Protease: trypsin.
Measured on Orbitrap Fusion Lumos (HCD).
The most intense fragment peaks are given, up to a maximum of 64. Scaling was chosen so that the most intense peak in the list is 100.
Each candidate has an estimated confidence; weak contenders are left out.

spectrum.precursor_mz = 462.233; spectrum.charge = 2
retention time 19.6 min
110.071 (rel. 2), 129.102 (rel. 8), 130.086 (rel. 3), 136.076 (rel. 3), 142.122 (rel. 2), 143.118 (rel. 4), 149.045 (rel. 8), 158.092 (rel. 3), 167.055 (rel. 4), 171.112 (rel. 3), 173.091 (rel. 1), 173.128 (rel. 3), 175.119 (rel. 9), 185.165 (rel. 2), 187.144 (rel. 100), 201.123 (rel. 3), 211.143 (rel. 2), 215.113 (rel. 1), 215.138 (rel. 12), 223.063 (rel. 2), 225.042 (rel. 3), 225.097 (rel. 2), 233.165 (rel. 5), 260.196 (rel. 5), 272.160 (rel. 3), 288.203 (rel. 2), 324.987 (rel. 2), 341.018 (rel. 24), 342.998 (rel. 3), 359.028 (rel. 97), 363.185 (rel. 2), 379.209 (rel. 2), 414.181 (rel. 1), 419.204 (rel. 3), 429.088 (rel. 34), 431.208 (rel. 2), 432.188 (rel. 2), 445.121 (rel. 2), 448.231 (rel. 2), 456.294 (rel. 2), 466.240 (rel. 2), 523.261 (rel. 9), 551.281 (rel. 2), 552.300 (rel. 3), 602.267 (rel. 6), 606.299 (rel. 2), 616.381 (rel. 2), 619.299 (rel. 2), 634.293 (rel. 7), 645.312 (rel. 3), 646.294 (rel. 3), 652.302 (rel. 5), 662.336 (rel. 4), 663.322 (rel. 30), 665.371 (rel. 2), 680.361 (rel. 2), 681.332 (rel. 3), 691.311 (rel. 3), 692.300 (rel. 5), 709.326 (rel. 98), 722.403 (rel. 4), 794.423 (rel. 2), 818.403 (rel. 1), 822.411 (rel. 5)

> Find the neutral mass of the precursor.
Evaluating 2 × (m/z − 1.00728) gives 922.451 Da.

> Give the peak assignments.
143.118 is int(LG-CO), 158.092 is y(1)-NH3, 171.112 is int(LG), 175.119 is y(1), 187.144 is a(2), 215.113 is y(2)-NH3, 215.138 is b(2), 272.160 is b(3), 379.209 is y(3), 448.231 is y(4)-H2O, 466.240 is y(4), 523.261 is y(5), 634.293 is y(6)-H2O, 652.302 is y(6), 691.311 is y(7)-H2O, 692.300 is y(7)-NH3, 709.326 is y(7), 822.411 is y(8)

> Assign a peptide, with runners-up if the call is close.
TLGT(+27.99)GSFGR - 90%